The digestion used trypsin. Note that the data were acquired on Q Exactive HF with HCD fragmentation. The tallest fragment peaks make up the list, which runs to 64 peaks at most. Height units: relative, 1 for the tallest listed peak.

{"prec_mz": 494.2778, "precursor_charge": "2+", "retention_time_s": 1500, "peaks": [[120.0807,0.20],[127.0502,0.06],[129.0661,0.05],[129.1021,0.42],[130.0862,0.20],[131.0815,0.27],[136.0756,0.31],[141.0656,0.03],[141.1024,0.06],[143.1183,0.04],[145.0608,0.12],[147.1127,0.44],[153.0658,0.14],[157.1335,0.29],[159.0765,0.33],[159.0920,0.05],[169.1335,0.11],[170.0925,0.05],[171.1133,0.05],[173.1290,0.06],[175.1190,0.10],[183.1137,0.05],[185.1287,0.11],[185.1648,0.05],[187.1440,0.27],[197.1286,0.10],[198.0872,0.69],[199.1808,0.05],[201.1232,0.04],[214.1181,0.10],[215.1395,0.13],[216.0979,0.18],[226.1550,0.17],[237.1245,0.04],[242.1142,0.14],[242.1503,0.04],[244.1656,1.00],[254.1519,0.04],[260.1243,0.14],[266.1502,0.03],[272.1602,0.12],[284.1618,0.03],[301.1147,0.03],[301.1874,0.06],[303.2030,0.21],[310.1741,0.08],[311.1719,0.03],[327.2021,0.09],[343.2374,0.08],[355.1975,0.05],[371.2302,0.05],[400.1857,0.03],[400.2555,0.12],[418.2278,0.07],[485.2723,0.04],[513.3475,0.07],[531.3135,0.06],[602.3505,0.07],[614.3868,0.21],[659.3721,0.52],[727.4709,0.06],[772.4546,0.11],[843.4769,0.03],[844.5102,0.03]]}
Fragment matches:
- y1, 147.1127
- y3, 303.2030
- y4, 418.2278
- y5, 531.3135
- y6, 602.3505
- y7, 659.3721
- y8, 772.4546
- b2, 145.0608
- b3, 216.0979
- y1-H2O, 129.1021
- y1-NH3, 130.0862
- b2-H2O, 127.0502
- b3-H2O, 198.0872
- b4-H2O, 311.1719
- precursor-H2O++, 485.2723
- internal ALG, 242.1503
- internal SAL-H2O, 254.1519
- internal SAL, 272.1602
Shortlist:
1. GSALGALN(deam)GVK: 0.99
Mods: deamidation on N8; Molecular formula: C42H74N12O15; Theoretical neutral mass: 986.5397 Da; Error: +1.4 ppm; Share of listed intensity explained: 38%; Bond coverage: 8 of 10; Measured neutral mass: 986.541 Da; Residues whose order the peaks leave open: G1-S2, G9-V10